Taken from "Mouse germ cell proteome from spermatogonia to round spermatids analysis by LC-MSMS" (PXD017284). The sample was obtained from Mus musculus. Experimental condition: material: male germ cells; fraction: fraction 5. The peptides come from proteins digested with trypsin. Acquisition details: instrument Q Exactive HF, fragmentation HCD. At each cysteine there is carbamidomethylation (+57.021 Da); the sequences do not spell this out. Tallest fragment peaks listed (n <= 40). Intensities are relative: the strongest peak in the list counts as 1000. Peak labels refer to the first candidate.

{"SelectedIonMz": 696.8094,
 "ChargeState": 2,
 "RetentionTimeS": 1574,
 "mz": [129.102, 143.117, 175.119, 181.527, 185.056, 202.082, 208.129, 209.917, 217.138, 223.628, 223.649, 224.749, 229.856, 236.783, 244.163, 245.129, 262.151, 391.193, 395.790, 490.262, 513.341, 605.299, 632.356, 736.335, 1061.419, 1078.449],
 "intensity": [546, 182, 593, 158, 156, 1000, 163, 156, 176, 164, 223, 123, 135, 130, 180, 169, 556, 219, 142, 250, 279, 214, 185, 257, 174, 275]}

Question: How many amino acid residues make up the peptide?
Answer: Residues: 12.

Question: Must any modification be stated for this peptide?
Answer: Nope.

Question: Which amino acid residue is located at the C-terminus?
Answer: Arginine, written R.

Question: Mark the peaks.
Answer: [(175.12, "y1"), (185.06, "b2-NH3"), (202.08, "b2"), (262.15, "y2"), (391.19, "y3"), (490.26, "y4"), (736.34, "y6"), (1078.45, "y9")]

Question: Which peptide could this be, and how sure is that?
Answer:
1. SNLNNNMDVESR, probability 0.99